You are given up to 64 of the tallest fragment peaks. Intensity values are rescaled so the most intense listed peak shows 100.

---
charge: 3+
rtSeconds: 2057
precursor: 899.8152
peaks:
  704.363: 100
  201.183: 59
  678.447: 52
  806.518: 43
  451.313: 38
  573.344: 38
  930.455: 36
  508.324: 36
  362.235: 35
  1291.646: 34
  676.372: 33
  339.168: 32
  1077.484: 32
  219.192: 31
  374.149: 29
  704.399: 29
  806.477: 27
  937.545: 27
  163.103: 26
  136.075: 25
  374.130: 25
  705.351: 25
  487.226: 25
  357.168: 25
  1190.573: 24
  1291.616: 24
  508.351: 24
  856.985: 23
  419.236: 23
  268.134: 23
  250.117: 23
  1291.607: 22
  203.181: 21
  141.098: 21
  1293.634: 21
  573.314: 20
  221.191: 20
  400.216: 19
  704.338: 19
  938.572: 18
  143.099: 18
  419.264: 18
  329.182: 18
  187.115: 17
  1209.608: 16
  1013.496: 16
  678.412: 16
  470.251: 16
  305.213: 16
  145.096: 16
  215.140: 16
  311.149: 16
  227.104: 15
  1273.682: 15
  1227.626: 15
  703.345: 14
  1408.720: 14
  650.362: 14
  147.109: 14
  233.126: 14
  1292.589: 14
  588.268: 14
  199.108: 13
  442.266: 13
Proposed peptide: [+304.2054]-GGPGMPEM[+15.9949]LTPTSAIMGAGLGK[+304.2054] (confidence 0.90)
Molecular formula: C102[13C]14H197N29[15N]2O35S3 | Monoisotopic mass: 2696.4161 Da | Precursor mass error: +2.8 ppm | Share of listed intensity explained: 33% | Organism: Arachis hypogaea | Neutral mass: 2696.424 Da | Residues the ladder does not order: G2-M5, P6-E7, P11-I15, G17-A18, G19-G21
Assignments:
cleaved tag	305.213
b1	362.235
y1	451.313
internal PEM[+15.9949]LT	588.268
a5	676.372
y4	678.447
b5	704.363
y6	806.518
b7	930.455
y7	937.545
b8-64	1013.496
b8	1077.484
b9	1190.573
b10-64	1227.626
b10	1291.646

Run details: Sample origin: Arachis hypogaea. The sample: run type: fraction series; material: shell; extract: high-pH reversed-phase peptide fraction; itraq channels: mixed treatment conditions. Digestion of the proteins employed trypsin. The instrument used was TripleTOF 5600.